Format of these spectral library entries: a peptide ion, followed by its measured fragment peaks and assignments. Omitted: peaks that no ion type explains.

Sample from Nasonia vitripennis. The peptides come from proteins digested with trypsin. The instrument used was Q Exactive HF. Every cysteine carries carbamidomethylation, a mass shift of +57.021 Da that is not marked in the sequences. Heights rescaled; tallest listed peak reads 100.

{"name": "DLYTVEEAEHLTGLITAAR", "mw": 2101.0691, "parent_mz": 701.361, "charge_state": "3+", "peaks": [[175.119, 15, "y1"], [201.123, 100, "a2"], [215.139, 12, "int(LT)"], [229.119, 31, "b2"], [418.240, 17, "y4"], [475.218, 14, "b4-H2O"], [526.817, 10, "y10 2+"], [527.314, 10, "y10 2+ isotope"], [531.326, 14, "y5"], [691.375, 12, "y13 2+"], [746.892, 13, "y14-H2O 2+"], [755.896, 25, "y14 2+"], [802.479, 52, "y8"], [805.431, 34, "y15 2+"], [855.954, 53, "y16 2+"], [915.565, 34, "y9"], [937.487, 29, "y17 2+"], [1052.621, 27, "y10"], [1181.671, 11, "y11"]]}
Probability correct: 99%